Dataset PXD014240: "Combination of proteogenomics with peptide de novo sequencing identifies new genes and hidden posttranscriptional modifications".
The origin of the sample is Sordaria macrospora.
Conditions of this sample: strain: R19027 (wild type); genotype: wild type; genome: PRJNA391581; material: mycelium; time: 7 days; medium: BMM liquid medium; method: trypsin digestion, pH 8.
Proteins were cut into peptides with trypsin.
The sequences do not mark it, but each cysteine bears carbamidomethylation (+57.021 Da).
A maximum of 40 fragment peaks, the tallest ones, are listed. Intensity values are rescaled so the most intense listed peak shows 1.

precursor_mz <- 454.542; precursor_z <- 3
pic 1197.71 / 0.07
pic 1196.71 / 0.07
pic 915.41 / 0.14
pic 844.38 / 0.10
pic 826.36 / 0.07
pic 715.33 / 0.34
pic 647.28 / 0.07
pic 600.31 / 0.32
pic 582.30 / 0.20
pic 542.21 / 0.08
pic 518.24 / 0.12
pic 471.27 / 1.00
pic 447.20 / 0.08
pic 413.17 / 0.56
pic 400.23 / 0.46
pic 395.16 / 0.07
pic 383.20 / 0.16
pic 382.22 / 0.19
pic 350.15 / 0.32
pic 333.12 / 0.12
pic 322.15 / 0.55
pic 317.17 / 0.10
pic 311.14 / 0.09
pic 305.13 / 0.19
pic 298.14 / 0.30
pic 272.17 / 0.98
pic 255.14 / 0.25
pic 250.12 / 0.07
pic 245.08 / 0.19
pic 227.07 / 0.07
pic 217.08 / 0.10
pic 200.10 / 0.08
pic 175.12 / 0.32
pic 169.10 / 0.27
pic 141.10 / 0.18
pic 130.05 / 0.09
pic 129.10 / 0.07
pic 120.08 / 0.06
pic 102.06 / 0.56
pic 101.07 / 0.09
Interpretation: WYPAEDEAQPR, probability 99%
PTMs: none
Molecular formula: C61H84N16O20
Matched intensity: 88%
Cleavages seen: 9 of 10
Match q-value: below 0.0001
Stretches of unproven order: W1-Y2
Fragment annotation:
pic 1197.71 / 0.07 [?]
pic 1196.71 / 0.07 [?]
pic 915.41 / 0.14 [y8]
pic 844.38 / 0.10 [y7]
pic 826.36 / 0.07 [y7-H2O]
pic 715.33 / 0.34 [y6]
pic 647.28 / 0.07 [b5]
pic 600.31 / 0.32 [y5]
pic 582.30 / 0.20 [y5-H2O]
pic 542.21 / 0.08 [int(PAEDE)]
pic 518.24 / 0.12 [b4]
pic 471.27 / 1.00 [y4]
pic 447.20 / 0.08 [b3]
pic 413.17 / 0.56 [int(PAED)]
pic 400.23 / 0.46 [y3]
pic 395.16 / 0.07 [?]
pic 383.20 / 0.16 [y3-NH3]
pic 382.22 / 0.19 [y3-H2O]
pic 350.15 / 0.32 [b2]
pic 333.12 / 0.12 [?]
pic 322.15 / 0.55 [a2]
pic 317.17 / 0.10 [?]
pic 311.14 / 0.09 [?]
pic 305.13 / 0.19 [?]
pic 298.14 / 0.30 [int(PAE)]
pic 272.17 / 0.98 [y2]
pic 255.14 / 0.25 [y2-NH3]
pic 250.12 / 0.07 [?]
pic 245.08 / 0.19 [int(ED)]
pic 227.07 / 0.07 [int(ED-H2O)]
pic 217.08 / 0.10 [int(ED-CO)]
pic 200.10 / 0.08 [int(AQ)]
pic 175.12 / 0.32 [y1]
pic 169.10 / 0.27 [int(PA)]
pic 141.10 / 0.18 [int(PA-CO)]
pic 130.05 / 0.09 [?]
pic 129.10 / 0.07 [?]
pic 120.08 / 0.06 [?]
pic 102.06 / 0.56 [Imm-E]
pic 101.07 / 0.09 [?]